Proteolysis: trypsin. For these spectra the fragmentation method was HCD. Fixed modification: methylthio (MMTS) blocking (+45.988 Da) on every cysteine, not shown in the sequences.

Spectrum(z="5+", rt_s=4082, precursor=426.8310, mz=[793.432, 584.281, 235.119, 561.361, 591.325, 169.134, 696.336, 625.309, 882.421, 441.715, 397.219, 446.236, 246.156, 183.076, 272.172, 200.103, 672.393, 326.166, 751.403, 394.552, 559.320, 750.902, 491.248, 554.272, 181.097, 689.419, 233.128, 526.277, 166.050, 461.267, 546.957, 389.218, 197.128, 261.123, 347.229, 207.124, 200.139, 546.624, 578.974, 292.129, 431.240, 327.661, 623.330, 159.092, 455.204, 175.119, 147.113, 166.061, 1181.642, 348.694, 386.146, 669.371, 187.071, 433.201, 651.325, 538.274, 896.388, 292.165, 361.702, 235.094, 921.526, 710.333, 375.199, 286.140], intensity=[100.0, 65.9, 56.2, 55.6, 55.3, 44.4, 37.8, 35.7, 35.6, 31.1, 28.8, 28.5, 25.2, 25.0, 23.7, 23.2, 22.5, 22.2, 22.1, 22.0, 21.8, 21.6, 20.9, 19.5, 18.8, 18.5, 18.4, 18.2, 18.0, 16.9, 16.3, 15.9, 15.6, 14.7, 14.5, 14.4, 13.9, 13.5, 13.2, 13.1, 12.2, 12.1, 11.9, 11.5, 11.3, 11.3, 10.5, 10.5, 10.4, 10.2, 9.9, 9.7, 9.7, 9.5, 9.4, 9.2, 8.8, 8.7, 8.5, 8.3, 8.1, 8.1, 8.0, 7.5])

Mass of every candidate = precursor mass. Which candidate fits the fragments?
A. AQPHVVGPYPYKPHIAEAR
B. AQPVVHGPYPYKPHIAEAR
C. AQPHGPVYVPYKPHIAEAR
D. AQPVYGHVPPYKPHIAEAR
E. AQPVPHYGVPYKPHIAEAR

Chosen: E (AQPVPHYGVPYKPHIAEAR). Ion types: b and y; matched: 14 for A, 15 for B, 14 for C, 15 for D and 18 for E.

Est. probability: 99%
Peaks accounted for: 175.119 is y1; 246.156 is y2; 375.199 is y3; 446.236 is y4; 559.320 is y5; 348.694 is y6^2; 793.432 is y7; 397.219 is y7^2; 921.526 is y8; 461.267 is y8^2; 1181.642 is y10; 591.325 is y10^2; 394.552 is y10^3; 669.371 is y12^2; 750.902 is y13^2; 546.624 is y14^3; 578.974 is y15^3; 200.103 is b2; 183.076 is b2-NH3; 389.218 is PYK internal; 431.240 is PVPH internal; 455.204 is PHYG internal; 526.277 is YKPH internal; 554.272 is PHYGV internal; 623.330 is PYKPH internal; 651.325 is PVPHYG internal; 546.957 is y14^3 13C; 751.403 is y13^2 13C